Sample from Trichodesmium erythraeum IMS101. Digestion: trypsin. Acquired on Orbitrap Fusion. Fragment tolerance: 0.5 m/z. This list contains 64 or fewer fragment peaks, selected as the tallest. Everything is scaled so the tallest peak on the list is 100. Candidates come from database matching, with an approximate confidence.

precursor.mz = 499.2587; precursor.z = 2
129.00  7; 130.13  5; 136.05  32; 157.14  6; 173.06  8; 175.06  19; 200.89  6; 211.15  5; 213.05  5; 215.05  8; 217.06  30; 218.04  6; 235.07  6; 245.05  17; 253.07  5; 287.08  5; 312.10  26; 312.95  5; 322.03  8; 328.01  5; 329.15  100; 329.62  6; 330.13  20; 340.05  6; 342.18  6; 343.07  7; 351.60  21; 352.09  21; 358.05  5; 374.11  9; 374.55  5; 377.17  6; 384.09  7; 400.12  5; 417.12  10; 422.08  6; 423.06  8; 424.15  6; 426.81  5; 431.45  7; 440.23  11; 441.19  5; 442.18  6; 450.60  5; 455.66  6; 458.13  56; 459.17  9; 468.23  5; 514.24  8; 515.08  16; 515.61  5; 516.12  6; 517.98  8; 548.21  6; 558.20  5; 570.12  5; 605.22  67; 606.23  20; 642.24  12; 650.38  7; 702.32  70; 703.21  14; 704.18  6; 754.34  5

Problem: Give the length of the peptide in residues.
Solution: Length: 9 residues.

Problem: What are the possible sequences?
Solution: (pyro)-QALPFEPGR - 0.99

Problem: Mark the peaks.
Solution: [(175.06, "y1"), (329.15, "y3"), (458.13, "y4"), (605.22, "y5"), (702.32, "y6"), (352.09, "y6^2"), (157.14, "y1-18"), (215.05, "y2-17"), (312.10, "y3-17"), (440.23, "y4-18"), (459.17, "y4 M+1"), (606.23, "y5 M+1"), (703.21, "y6 M+1")]